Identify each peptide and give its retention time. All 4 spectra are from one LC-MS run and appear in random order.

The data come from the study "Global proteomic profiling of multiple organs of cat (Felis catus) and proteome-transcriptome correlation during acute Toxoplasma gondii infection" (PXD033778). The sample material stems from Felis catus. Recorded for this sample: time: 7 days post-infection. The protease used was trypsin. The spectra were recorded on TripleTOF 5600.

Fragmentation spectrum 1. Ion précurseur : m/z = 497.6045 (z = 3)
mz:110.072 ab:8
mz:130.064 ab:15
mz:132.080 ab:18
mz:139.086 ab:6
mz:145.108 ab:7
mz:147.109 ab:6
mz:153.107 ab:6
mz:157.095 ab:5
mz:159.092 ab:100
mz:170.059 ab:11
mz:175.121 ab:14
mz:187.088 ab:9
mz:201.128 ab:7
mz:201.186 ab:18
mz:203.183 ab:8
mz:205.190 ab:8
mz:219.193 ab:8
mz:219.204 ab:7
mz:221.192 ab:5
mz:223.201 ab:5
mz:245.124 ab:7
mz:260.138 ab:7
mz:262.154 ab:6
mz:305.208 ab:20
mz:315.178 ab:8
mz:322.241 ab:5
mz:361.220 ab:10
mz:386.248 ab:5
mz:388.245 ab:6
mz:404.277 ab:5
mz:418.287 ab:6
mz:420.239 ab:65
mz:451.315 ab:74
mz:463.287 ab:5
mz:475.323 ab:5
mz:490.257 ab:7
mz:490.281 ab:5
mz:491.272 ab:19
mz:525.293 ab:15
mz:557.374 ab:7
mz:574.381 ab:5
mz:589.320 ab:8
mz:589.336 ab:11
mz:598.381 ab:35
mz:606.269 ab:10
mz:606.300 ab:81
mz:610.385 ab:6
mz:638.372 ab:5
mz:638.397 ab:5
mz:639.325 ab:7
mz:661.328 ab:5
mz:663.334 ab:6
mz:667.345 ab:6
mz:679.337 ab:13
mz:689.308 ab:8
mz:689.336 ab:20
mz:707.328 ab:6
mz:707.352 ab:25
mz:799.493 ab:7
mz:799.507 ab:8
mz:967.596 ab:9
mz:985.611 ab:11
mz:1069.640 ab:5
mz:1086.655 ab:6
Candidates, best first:
- (itraq8)-DADTWFK(itraq8) | 99%
Peaks accounted for:
ion	m/z
W immonium	159.092
cleaved tag	305.208
b1	420.239
y1	451.315
a2	463.287
b2	491.272
y2	598.381
b3	606.300
b4-H2O	689.336
b4	707.352
tR = 30.6 min

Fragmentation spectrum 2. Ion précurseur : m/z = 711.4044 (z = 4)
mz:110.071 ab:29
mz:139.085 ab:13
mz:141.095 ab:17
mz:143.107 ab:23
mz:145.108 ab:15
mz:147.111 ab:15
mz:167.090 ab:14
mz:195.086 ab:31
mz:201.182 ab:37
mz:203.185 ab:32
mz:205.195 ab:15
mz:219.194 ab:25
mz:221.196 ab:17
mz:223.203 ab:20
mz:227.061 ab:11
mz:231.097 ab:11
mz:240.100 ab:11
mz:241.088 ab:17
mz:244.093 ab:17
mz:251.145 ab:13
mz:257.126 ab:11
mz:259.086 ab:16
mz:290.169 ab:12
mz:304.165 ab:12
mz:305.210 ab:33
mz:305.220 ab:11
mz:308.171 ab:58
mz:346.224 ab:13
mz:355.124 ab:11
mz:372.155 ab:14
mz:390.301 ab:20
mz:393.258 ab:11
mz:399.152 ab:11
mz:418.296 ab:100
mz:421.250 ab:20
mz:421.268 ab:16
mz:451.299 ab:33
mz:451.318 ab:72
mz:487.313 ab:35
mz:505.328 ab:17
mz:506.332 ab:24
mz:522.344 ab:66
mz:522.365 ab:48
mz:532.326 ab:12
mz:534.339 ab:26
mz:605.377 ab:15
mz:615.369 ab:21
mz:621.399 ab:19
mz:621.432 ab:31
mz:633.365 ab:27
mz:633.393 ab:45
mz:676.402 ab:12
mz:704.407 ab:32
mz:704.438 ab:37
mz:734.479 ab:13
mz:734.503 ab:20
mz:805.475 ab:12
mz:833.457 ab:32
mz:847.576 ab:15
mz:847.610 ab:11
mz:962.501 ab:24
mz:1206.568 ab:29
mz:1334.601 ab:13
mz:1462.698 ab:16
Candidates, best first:
- (itraq8)-ISQAEEEDQQLLGHLLLVAK(itraq8) | 99%
Peaks accounted for:
ion	m/z
H immonium	110.071
cleaved tag	305.210
int. LGH	308.171
a1	390.301
b1	418.296
y1	451.318
b2-H2O	487.313
b2	505.328
y2	522.365
b3-H2O	615.369
y3	621.432
b3	633.393
b4	704.438
y4	734.503
a5	805.475
b5	833.457
y5	847.576
b6	962.501
b8	1206.568
b10	1462.698
tR = 51.8 min

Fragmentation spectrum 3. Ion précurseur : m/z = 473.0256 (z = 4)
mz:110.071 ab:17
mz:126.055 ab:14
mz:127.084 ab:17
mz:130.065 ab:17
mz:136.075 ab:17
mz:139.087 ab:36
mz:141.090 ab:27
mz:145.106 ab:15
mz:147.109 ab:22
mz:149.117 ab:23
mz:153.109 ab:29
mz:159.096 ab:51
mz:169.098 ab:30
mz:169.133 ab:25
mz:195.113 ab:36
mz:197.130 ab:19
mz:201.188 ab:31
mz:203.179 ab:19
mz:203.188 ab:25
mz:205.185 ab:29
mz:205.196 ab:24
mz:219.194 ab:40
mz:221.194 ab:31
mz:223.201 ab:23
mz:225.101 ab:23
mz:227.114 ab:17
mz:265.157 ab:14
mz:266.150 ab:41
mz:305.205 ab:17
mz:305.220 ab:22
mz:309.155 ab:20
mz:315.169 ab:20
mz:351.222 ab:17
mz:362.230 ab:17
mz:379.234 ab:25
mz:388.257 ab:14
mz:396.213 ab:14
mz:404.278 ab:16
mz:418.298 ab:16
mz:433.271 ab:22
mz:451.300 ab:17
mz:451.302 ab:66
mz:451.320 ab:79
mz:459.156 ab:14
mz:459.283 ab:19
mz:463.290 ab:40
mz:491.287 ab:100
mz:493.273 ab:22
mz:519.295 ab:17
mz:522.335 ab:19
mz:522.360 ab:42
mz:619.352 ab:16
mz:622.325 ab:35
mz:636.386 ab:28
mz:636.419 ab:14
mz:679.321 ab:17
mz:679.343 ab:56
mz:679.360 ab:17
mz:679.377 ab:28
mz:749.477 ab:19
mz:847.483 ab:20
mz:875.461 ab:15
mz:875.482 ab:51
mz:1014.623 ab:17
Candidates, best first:
- (itraq8)-WMGPVPPAINAK(itraq8) | 99%
Peaks accounted for:
ion	m/z
int. PPA	266.150
int. PPAI	379.234
y1	451.320
y6++	459.283
a1	463.290
b1	491.287
int. PPAIN	493.273
y2	522.360
b2	622.325
y3	636.386
b3	679.360
y4	749.477
b5	875.482
y7	1014.623
tR = 37.5 min

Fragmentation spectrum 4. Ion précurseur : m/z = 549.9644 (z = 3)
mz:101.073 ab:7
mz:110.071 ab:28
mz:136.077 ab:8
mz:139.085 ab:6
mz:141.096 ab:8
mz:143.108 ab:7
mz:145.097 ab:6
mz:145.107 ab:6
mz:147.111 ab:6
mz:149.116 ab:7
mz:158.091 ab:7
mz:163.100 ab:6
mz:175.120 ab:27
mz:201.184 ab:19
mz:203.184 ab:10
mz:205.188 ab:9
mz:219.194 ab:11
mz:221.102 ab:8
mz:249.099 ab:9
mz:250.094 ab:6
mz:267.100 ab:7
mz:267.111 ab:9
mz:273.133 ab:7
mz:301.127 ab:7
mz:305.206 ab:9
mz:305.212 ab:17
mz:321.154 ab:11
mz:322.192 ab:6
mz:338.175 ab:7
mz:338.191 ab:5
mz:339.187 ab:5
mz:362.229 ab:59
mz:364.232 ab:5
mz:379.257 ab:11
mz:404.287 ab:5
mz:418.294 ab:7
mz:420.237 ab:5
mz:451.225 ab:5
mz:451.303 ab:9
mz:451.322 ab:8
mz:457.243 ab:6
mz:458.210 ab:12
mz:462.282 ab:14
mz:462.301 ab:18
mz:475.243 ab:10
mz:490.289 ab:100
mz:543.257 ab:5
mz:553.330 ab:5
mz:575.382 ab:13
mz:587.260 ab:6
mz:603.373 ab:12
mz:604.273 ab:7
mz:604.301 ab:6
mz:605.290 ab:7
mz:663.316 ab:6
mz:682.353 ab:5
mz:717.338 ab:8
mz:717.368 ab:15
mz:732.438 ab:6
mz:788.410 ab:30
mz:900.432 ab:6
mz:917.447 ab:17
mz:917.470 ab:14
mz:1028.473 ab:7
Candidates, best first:
- (itraq8)-GQLQEAIEHYR | 99%
Peaks accounted for:
ion	m/z
H immonium	110.071
Y immonium	136.077
y1-NH3	158.091
y1	175.120
int. EH-H2O	249.099
int. EH	267.111
int. HY-CO	273.133
int. HY	301.127
cleaved tag	305.212
y2-NH3	321.154
b1	362.229
y3-NH3	458.210
a2	462.301
y3	475.243
b2	490.289
int. IEHY	543.257
a3	575.382
y4-NH3	587.260
b3	603.373
y4	604.273
y5	717.368
y6	788.410
y7-NH3	900.432
y7	917.447
y8-NH3	1028.473
tR = 32.1 min